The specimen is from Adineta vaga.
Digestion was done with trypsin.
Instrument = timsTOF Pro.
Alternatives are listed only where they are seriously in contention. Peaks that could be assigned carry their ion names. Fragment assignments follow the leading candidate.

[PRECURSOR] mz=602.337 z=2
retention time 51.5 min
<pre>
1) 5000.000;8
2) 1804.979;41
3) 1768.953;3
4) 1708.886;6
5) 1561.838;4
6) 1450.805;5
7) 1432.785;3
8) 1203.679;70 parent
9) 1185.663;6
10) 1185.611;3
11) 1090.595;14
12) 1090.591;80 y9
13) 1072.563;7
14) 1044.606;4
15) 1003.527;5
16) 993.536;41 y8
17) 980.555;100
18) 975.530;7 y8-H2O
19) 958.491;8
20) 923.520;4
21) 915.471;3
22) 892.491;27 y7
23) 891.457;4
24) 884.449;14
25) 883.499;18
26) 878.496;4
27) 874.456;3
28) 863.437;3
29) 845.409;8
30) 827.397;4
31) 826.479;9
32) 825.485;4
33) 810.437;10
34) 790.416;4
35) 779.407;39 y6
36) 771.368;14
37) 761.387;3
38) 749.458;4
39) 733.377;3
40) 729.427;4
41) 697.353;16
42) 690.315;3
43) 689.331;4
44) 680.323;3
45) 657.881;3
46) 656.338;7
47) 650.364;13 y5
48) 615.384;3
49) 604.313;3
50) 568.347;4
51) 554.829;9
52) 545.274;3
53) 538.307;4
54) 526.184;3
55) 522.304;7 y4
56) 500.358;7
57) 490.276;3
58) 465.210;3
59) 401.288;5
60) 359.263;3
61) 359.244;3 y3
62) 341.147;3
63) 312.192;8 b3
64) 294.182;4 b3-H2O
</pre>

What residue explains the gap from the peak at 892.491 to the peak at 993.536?
Gap 101.045: threonine (T), residue mass 101.048.

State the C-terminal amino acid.
Arginine (R).

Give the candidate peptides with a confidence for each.
1. IPTIEQYAIR: good